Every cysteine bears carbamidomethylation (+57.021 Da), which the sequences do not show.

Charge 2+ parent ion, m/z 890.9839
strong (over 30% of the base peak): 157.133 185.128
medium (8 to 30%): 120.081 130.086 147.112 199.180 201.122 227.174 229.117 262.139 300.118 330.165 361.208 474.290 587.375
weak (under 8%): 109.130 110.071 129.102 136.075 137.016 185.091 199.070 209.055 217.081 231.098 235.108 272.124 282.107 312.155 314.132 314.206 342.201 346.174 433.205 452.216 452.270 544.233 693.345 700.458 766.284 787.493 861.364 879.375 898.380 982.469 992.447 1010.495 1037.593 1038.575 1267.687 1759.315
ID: AIIDTTESYSLLIVDK
How sure: 99%
Elemental formula: C80H133N17O28; Matched intensity: 80%; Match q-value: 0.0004; Order taken from the database: A1-I2, I3-T5, T6-E7, S8-Y9
Identified fragments: 129.10 y1-H2O; 130.09 y1-NH3; 136.08 imm(Y); 147.11 y1; 157.13 a2; 185.13 b2; 199.07 DT-H2O internal; 199.18 II-CO internal; 201.12 SL internal; 217.08 DT internal; 227.17 II internal; 229.12 ID internal; 231.10 TE internal; 262.14 y2; 312.16 IDT-H2O internal; 314.21 SLL internal; 330.17 IDT internal; 342.20 IID internal; 361.21 y3; 474.29 y4; 587.38 y5; 700.46 y6; 787.49 y7; 1037.59 y9; 1267.69 y11

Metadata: Source species: Homo sapiens. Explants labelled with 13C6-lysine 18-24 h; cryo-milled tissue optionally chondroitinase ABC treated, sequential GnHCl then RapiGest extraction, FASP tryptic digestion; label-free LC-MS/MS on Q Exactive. Experimental condition: material: normal palmar fascia explant tissue; clinical group: normal (carpal tunnel surgery control). Digestion enzyme: trypsin. Spectra from Q Exactive.